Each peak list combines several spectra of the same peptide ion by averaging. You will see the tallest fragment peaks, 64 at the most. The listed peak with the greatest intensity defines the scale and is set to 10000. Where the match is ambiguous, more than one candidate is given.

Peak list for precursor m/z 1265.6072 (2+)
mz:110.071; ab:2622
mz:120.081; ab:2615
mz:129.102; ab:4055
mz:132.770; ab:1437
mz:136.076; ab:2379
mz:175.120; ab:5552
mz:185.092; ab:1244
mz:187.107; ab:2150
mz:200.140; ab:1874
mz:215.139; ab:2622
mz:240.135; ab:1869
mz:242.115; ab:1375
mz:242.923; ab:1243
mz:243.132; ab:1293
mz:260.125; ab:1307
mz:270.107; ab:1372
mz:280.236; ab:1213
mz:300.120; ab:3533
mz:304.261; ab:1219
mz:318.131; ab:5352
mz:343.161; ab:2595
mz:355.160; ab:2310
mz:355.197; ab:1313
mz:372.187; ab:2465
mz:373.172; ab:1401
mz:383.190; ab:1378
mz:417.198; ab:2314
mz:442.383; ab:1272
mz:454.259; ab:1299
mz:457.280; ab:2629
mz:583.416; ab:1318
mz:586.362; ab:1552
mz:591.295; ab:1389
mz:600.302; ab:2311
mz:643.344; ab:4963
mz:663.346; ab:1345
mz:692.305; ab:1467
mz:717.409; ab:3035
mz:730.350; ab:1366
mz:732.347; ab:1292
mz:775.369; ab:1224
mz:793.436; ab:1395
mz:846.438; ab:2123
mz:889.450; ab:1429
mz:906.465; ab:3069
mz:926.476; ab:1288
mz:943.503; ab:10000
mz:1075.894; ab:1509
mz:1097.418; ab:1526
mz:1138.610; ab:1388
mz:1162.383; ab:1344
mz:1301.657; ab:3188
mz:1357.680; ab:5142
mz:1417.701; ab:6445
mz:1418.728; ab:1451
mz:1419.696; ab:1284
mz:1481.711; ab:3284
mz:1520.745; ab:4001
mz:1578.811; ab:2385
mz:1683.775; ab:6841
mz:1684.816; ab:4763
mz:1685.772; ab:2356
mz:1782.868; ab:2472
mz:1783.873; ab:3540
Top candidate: KEN[Deamidated]IDFVYYGGYHPEMGQILR [0.99]
PTMs: deamidation on N3
Matched intensity: 41%
Bonds covered: 10 of 20
Protein match: Leu/Ile/Val-binding protein (livJ, P0AD96)
Species: Escherichia coli
Residues whose order the peaks leave open: K1-N3, I4-F6, G10-H13, G17-L20
Marked peaks:
110.071  H immonium
120.081  F immonium
136.076  Y immonium
175.120  y_1
240.135  b_2-H2O
355.160  b_3-H2O
373.172  b_3
586.362  y_5
717.409  y_6
730.350  b_6-H2O
846.438  y_7
926.476  y_8-NH3
943.503  y_8
1357.680  y_12
1520.745  y_13
1683.775  y_14
1684.816  b_14
1782.868  y_15
1783.873  y_15 iso1

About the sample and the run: Source organism: Escherichia coli. The experiment used HCD for fragmentation.